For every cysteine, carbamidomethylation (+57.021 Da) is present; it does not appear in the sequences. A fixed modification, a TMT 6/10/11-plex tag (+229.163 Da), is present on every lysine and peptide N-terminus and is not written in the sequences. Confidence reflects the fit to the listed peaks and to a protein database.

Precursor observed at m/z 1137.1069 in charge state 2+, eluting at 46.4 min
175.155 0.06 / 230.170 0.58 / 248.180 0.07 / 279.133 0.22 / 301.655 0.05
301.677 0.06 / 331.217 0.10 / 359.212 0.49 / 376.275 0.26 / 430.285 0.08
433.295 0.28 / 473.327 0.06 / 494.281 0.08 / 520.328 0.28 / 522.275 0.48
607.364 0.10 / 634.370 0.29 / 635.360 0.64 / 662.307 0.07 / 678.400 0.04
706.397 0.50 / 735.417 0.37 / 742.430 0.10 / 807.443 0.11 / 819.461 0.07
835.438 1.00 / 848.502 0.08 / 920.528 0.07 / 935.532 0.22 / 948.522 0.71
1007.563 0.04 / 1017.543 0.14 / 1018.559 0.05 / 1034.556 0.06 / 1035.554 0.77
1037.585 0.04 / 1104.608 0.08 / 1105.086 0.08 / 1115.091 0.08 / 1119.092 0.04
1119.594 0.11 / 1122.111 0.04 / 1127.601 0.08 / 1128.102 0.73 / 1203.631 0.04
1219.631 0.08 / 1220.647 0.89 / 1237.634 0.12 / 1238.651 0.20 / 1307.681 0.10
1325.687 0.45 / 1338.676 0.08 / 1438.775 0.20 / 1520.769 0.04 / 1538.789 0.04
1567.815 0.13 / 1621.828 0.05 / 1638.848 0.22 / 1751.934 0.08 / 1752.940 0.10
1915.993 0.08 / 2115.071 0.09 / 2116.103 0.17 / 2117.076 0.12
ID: EYLAEISW(ox)TSLTNSGK - 90%
Formula: C96[13C]8H163N21[15N]2O33
Theoretical neutral mass: 2272.1993 Da
Precursor mass error: -0.0 ppm
Bonds covered: 15 of 15
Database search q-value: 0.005
From protein: DUF4198 domain-containing protein (DQK91_18590, A0A6P1ZCS2)
Protein's organism: Oceanidesulfovibrio marinus
Observed mass: 2272.199 Da
Stretches of unproven order: none
Fragment annotation:
ion	m/z
b5	835.438
y9-H2O	1220.647
b7	1035.554
precursor-H2O^2	1128.102
b6	948.522
b3	635.360
whole tag	230.170
b4	706.397
b1	359.212
b2	522.275
y10	1325.687
y5	735.417
y4	634.370
y2	433.295
y3	520.328
y1	376.275
y13	1638.848
y7	935.532
y9	1238.651
y11	1438.775
b7-H2O	1017.543
y12	1567.815
b8	1237.634
a5	807.443
a1	331.217
y14 iso1	1752.940
a3	607.364
y10-H2O	1307.681
y6	848.502
a2	494.281
b9	1338.676
y14	1751.934
a6	920.528
b12-H2O	1621.828
b11	1538.789
a4	678.400
b11-H2O	1520.769
a7	1007.563

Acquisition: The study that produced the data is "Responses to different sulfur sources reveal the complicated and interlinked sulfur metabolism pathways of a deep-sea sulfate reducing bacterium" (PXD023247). Material from Oceanidesulfovibrio marinus was analysed. Sample conditions: run type: fraction series; strain: CS1; material: cells. Protein digestion was performed with trypsin. Mass spectrometer: Q Exactive Plus. Fragmentation method: HCD.